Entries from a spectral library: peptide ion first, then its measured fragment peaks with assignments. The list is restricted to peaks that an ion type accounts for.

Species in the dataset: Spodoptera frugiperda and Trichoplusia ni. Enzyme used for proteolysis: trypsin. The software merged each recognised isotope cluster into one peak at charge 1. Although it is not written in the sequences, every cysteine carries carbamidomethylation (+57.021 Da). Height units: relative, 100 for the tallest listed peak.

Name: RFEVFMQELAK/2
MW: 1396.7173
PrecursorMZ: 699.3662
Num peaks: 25
120.081 25 imm(F)
129.102 55 y1-H2O
130.086 39 y1-NH3
147.113 56 y1
200.139 10 y2-H2O
201.123 7 y2-NH3
218.150 46 y2
258.109 15 QE internal
260.106 9 MQ internal
331.233 15 y3
433.219 9 b3
532.287 15 b4
679.355 55 b5
782.401 9 a6
810.395 50 b6
910.461 9 a7
938.453 38 b7
1039.500 35 a8
1050.471 10 b8-NH3
1067.496 100 b8
1152.586 18 a9
1180.579 18 b9
1223.622 21 y10-H2O
1251.617 15 b10
1397.724 59 prec
Chance of being right: 99%

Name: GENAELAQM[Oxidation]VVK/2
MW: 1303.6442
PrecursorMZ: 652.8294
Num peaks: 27
129.102 58 y1-H2O
130.086 49 y1-NH3
147.113 74 y1
158.092 44 NA-CO internal
159.076 73 a2
186.087 57 NA internal
187.071 100 b2
200.103 27 AQ internal
246.181 27 y2
301.114 67 b3
315.130 34 ENA internal
344.157 20 a4
345.249 16 y3
347.137 17 AQM[Oxidation] internal
372.151 28 b4
428.286 19 y4-CH4SO
446.205 18 AQM[Oxidation]V internal
492.286 23 y4
556.344 16 y5-CH4SO
620.346 25 y5
627.382 68 y6-CH4SO
691.380 79 y6
740.466 67 y7-CH4SO
804.465 64 y7
869.509 47 y8-CH4SO
933.506 40 y8
940.544 21 y9-CH4SO
Chance of being right: 99%

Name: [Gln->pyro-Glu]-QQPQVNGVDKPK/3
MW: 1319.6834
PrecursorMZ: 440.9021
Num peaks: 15
129.102 100 y1-H2O
130.086 9 y1-NH3
147.113 17 y1
212.103 19 a2
226.153 34 y2-H2O
240.098 26 b2
244.166 85 y2
272.124 12 GVD internal
325.187 20 PQV internal
372.260 32 y3
487.287 51 y4
546.271 11 b5-H2O
586.356 18 y5
643.377 41 y6
740.388 14 y7-NH3
Chance of being right: 99%